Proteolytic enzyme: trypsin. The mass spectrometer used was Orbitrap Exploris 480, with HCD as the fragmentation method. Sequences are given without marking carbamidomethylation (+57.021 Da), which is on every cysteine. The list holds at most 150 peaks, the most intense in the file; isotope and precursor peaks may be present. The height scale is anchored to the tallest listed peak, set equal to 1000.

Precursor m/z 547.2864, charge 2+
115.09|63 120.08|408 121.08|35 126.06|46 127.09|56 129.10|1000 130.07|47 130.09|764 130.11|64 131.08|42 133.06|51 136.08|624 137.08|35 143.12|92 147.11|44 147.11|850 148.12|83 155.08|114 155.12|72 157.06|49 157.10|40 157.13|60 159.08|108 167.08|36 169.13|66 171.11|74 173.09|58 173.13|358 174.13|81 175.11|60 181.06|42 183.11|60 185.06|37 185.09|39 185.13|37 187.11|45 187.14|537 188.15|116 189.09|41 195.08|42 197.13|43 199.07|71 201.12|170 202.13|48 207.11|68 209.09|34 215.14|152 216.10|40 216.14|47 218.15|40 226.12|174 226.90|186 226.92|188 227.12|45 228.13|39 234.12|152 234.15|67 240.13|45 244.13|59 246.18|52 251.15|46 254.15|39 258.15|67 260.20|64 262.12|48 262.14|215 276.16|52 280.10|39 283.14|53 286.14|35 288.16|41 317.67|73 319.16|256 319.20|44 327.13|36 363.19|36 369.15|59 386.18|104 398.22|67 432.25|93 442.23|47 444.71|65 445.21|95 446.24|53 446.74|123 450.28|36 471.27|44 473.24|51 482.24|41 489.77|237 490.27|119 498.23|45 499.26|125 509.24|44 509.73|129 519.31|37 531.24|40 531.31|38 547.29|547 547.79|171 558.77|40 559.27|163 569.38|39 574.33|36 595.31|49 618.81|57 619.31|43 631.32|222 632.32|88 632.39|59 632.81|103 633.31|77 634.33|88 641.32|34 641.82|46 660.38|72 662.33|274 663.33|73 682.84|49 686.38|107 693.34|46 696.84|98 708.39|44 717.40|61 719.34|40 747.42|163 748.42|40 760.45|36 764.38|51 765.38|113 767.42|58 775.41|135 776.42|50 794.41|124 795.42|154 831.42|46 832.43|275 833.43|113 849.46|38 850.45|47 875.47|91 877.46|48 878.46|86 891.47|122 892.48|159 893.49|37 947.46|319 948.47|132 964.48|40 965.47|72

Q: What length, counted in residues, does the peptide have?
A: It contains 9 residues.

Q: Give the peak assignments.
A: y1-H2O (129.10), y1-NH3 (130.09), y1-H2O isotope (130.11), immonium Y (136.08), immonium Y isotope (137.08), y1 (147.11), y1 isotope (148.12), y2-H2O (244.13), y2 (262.14), int(LGD) (286.14), y3 (319.16), b3-NH3 (369.15), b3 (386.18), y4 (432.25), a4 (471.27), b4-NH3 (482.24), y8 2+ (489.77), y8 2+ isotope (490.27), b4 (499.26), precursor 2+ (547.29), precursor 2+ isotope (547.79), y5 (595.31), a5 (634.33), b5 (662.33), b5 isotope (663.33), y6 (708.39), a6 (747.42), a6 isotope (748.42), b6 (775.41), b6 isotope (776.42), b7 (832.43), b7 isotope (833.43), b8 (947.46), b8 isotope (948.47)

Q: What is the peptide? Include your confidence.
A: DNRLYLGDK
Posterior probability: 0.99
Close rivals: -